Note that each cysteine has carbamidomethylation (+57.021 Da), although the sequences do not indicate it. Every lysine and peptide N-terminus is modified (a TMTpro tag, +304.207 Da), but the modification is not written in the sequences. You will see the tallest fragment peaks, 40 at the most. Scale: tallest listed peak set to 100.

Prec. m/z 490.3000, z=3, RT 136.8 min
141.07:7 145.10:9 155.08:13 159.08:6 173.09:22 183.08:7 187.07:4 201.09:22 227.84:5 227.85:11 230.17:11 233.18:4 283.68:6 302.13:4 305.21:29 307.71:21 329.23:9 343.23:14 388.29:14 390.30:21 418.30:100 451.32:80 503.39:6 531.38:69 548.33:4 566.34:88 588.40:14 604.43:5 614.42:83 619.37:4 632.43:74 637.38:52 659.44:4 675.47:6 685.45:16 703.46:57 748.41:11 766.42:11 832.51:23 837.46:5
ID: LLTAEADK
Match confidence: 99%
Next best: none close
Modifications: only the fixed ones
Chemical formula: C53[13C]14H115N11[15N]4O20
Theoretical neutral mass: 1467.8794 Da
Share of listed intensity explained: 88%
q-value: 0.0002
Protein's organism: Homo sapiens
Residues the ladder does not order: none
Fragment annotation: 451.32 (y1), 566.34 (y2), 283.68 (y2 2+), 637.38 (y3), 766.42 (y4), 837.46 (y5), 418.30 (b1), 531.38 (b2), 632.43 (b3), 703.46 (b4), 832.51 (b5), 548.33 (y2-H2O), 619.37 (y3-H2O), 748.41 (y4-H2O), 614.42 (b3-H2O), 685.45 (b4-H2O), 390.30 (a1), 503.39 (a2), 604.43 (a3), 675.47 (a4), 145.10 (int(TA-CO)), 155.08 (int(TA-H2O)), 159.08 (int(AD-CO)), 173.09 (int(TA)), 183.08 (int(AE-H2O)), 187.07 (int(AD)), 201.09 (int(AE)), 302.13 (int(TAE)), 305.21 (tag ion)

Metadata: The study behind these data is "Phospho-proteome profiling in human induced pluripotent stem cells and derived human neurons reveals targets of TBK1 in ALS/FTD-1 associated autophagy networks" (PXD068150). Species: Homo sapiens. Digestion: trypsin. Fragmentation method: HCD.